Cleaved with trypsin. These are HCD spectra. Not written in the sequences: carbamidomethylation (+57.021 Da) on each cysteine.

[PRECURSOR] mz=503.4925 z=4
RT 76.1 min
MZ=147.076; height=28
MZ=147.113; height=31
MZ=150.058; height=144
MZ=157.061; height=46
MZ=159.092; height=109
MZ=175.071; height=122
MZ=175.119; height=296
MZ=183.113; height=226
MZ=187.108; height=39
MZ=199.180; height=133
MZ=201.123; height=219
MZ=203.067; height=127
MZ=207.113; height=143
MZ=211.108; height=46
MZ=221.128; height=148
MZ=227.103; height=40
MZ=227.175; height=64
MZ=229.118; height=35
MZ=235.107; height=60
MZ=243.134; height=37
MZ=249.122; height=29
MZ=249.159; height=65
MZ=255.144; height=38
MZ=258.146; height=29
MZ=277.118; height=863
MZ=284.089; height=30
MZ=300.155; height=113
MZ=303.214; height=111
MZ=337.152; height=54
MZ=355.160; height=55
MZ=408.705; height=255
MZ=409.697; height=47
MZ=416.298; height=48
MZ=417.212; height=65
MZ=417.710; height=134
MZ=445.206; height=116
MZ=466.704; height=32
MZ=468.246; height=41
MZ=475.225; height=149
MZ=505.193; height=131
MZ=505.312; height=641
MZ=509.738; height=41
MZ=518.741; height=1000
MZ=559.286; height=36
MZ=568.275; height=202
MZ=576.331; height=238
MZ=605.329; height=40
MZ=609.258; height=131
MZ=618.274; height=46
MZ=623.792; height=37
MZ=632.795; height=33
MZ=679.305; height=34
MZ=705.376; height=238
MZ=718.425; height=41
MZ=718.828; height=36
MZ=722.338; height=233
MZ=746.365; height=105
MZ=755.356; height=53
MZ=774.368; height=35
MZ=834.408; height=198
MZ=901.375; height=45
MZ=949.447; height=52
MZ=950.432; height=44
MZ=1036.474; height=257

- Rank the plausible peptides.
  EVAYLGNEVSDEECLKR
ID confidence: confident, 99%

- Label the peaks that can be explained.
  {"internal SD-CO": 175.07, "y1": 175.12, "internal VS": 187.11, "a2": 201.12, "internal SD": 203.07, "internal AY-CO": 207.11, "b2-H2O": 211.11, "b2": 229.12, "internal AY": 235.11, "b3": 300.16, "y2": 303.21, "y6-H2O++": 408.71, "y3": 416.30, "y6++": 417.71, "b4-H2O": 445.21, "y7++": 475.23, "y8-H2O++": 509.74, "y8++": 518.74, "y9++": 568.28, "y4": 576.33, "y10-H2O++": 623.79, "y10++": 632.80, "y5": 705.38, "y6": 834.41, "y7": 949.45, "y8": 1036.47}

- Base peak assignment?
  The ion observed at m/z 518.741 is y8++. It represents the last 8 residues (SDEECLKR), charge 2+.

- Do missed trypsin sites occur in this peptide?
  Missed cleavage count: 1; located after K16.

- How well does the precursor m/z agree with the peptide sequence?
  We calculate m/z 503.4914, so the error is +2.2 ppm.